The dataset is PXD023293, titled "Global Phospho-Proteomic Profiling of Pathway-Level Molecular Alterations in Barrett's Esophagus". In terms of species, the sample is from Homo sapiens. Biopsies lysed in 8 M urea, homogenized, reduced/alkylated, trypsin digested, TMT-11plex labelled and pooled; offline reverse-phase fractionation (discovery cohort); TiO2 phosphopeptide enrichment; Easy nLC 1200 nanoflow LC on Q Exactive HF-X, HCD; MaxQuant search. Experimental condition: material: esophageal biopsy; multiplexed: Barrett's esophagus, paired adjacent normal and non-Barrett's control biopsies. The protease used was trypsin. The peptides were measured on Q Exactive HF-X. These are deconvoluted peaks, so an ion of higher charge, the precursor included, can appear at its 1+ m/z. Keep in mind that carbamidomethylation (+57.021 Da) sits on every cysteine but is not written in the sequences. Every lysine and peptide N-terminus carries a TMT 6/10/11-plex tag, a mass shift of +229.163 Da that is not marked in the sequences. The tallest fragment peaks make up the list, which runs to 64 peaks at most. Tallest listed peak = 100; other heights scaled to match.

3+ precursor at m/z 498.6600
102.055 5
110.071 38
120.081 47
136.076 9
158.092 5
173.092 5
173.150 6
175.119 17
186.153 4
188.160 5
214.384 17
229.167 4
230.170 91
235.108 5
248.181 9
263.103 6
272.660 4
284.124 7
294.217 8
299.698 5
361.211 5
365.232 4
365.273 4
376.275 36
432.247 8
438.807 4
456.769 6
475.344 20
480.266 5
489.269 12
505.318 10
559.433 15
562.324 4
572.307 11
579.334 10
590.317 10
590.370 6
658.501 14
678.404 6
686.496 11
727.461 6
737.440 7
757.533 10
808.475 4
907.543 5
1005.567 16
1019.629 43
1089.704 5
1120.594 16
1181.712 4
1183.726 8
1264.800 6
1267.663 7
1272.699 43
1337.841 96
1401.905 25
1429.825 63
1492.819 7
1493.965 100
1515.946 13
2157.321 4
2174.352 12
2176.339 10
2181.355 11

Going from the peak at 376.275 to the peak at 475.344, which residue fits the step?
Measured gap 99.069 versus residue mass 99.068: a match to valine (V).

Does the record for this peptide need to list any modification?
The answer is no.

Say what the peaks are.
y1 376.275, y2 475.344, y3 590.370, y4 737.440, y5 808.475, y6 907.543, b1²⁺ 294.217, b2 686.496, b3 757.533, b5 1019.629, a1 559.433, a2 658.501, precursor 1493.965, F immonium 120.081, intact tag 230.170

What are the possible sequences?
KVAFDVK, secure, 99%

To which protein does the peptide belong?
Thyroid receptor-interacting protein 11 (TRIP11, Q15643), residues 670 to 676.